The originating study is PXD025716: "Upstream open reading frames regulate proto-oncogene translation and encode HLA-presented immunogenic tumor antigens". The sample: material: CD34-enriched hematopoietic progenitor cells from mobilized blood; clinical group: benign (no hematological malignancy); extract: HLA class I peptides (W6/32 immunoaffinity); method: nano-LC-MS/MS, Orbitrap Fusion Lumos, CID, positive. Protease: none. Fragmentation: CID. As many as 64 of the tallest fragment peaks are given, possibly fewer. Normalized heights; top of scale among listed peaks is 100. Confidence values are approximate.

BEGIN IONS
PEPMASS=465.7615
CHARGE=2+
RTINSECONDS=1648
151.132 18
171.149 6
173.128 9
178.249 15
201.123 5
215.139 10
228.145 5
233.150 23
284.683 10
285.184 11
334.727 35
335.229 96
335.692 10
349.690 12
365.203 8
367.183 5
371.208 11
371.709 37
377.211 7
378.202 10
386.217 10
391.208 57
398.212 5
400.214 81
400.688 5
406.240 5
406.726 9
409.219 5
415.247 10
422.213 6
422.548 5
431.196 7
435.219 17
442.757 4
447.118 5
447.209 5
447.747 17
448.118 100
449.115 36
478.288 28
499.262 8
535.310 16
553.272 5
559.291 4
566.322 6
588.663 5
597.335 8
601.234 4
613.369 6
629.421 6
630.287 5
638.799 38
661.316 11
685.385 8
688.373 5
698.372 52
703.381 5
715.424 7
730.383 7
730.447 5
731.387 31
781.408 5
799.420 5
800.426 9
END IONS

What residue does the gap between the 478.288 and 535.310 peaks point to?
The spacing comes out at 57.022. That corresponds to glycine (G), residue mass 57.021.

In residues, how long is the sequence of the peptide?
8 residues.

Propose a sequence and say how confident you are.
ARHLGYTL (99%)

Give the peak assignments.
215.14: y2-H2O | 228.15: b2 | 233.15: y2 | 349.69: b6^2 | 365.20: b3 | 378.20: y3-H2O | 391.21: b7-H2O^2 | 400.21: b7^2 | 435.22: y4-H2O | 478.29: b4 | 535.31: b5 | 566.32: y5 | 698.37: b6 | 703.38: y6 | 781.41: b7-H2O | 799.42: b7